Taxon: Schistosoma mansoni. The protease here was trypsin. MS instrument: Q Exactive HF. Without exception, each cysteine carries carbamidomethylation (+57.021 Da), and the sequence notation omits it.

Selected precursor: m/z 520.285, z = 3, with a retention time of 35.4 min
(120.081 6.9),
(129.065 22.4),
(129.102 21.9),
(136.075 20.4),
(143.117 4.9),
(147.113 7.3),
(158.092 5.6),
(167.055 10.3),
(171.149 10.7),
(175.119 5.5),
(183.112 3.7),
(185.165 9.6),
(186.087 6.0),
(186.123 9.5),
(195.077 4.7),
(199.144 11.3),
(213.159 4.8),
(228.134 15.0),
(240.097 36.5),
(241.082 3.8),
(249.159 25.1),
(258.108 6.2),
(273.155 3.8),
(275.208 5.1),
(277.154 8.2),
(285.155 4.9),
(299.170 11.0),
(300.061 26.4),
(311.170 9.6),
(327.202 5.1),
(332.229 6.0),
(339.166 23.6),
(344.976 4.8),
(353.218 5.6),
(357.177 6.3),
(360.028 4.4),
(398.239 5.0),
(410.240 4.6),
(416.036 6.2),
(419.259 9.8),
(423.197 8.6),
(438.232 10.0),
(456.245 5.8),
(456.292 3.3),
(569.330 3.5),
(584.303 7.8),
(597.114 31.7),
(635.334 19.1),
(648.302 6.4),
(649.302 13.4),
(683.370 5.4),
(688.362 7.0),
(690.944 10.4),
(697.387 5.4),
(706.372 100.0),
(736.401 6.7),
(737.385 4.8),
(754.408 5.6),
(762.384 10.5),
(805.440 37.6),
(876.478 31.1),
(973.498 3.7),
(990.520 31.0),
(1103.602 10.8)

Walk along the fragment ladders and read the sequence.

The uncharged mass of the precursor at m/z 520.285 (3+) is 1557.833 Da.

y series read C-terminus first; origin at water plus a proton (19.018):
y1 147.113: +128.095 = K
y2 275.208: +128.095 = K
y3 332.229: +57.021 = G
y4 419.259: +87.030 = S
y6 635.334: +216.075 = a gap that could be D + T, or E + S
y7 706.372: +71.038 = A
y8 805.440: +99.068 = V
y9 876.478: +71.038 = A
y10 990.520: +114.042 = N
y11 1103.602: +113.082 = L/I
Subtract the last y ion from the whole peptide (MH+): 455.24 = an unresolved gap

b ladder as read from the N-terminus, with a proton (1.007) as the base:
b2 258.108: +257.101 = a gap that could be A + W, or C(+57.02) + P, or E + Q
b3 357.177: +99.069 = V
b4 456.245: +99.068 = V
b5 569.330: +113.085 = L/I
b6 683.370: +114.040 = N
b7 754.408: +71.038 = A

Reading, N- to C-terminus: <257.101>VVLNAVA<216.075>SGKK (unresolved stretches are given as masses). Mass does not tell L from I, so L stands for either.

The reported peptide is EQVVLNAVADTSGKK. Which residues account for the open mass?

257.101 Da is EQ, whose residues add up to 257.101.
216.075 Da is DT, whose residues add up to 216.075.
Whole peptide: calculated 1557.836 Da, measured 1557.833.

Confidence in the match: 99%
Identified fragments:
- 129.102: y1-H2O
- 147.113: y1
- 158.092: internal-NA-CO
- 171.149: internal-VV-CO
- 185.165: internal-VL-CO
- 186.087: internal-NA
- 186.123: internal-GK
- 199.144: internal-VV
- 213.159: internal-VL
- 228.134: internal-QV
- 240.097: b2-H2O
- 241.082: b2-NH3
- 258.108: b2
- 273.155: internal-SGK
- 275.208: y2
- 285.155: internal-NAV
- 299.170: internal-LNA
- 327.202: internal-QVV
- 332.229: y3
- 339.166: b3-H2O
- 357.177: b3
- 398.239: internal-VLNA
- 419.259: y4
- 438.232: b4-H2O
- 456.245: b4
- 569.330: b5
- 635.334: y6
- 683.370: b6
- 688.362: y7-H2O
- 706.372: y7
- 736.401: b7-H2O
- 737.385: b7-NH3
- 754.408: b7
- 805.440: y8
- 876.478: y9
- 973.498: y10-NH3
- 990.520: y10
- 1103.602: y11